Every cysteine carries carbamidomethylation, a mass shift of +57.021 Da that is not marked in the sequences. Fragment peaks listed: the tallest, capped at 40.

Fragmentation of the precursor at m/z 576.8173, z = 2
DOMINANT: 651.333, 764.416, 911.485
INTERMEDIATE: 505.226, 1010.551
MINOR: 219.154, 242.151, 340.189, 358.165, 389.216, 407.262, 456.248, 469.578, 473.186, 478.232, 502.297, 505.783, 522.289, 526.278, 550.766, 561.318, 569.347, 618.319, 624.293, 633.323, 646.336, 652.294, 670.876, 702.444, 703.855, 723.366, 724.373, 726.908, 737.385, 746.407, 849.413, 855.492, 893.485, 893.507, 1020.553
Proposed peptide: AAVFLEDFLK - almost certain
Modifications: none
Theoretical neutral mass: 1151.6227 Da
Intensity explained: 77%
Backbone bonds with an ion: 6 of 9
Precursor neutral mass: 1151.620 Da
Order taken from the database: F8-K10
Fragment matches: b_3 242.151, b_4 389.216, y_3 407.262, y_7^2 456.248, b_5 502.297, int(FLED) 505.226, y_8^2 505.783, y_4 522.289, y_5-18 633.323, y_5 651.333, y_6-18 746.407, y_6 764.416, y_7 911.485, y_8 1010.551

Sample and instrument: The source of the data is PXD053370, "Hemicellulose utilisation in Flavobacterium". The biological material was derived from Flavobacterium sp. F52. The sample: material: whole cells; medium: minimal A medium with glucose. The peptides come from proteins digested with trypsin. Acquisition instrument: Orbitrap Fusion.